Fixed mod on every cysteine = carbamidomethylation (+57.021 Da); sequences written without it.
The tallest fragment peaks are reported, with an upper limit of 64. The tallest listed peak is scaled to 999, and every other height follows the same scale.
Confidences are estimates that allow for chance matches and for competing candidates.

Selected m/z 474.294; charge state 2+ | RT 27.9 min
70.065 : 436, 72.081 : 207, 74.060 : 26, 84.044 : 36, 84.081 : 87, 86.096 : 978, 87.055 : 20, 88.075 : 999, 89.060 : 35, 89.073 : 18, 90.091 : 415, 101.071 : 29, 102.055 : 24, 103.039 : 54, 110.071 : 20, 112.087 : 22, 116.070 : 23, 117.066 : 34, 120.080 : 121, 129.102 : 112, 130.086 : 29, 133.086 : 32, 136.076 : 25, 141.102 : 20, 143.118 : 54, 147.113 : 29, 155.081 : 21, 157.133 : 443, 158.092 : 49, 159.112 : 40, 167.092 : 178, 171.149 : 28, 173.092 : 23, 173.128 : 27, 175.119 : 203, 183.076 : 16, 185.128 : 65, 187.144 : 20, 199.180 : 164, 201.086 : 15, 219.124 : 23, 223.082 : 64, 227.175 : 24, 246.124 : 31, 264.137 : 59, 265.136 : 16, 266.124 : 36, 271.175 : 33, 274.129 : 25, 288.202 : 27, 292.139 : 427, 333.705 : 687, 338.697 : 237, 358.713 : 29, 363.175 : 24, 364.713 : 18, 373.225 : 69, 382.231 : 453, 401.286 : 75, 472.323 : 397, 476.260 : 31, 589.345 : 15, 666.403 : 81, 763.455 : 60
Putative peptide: unidentified
Neutral mass: 946.573 Da

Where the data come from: Recorded for this sample: genotype: wild type. Protease for the digest: trypsin. Precursor fragmentation: HCD.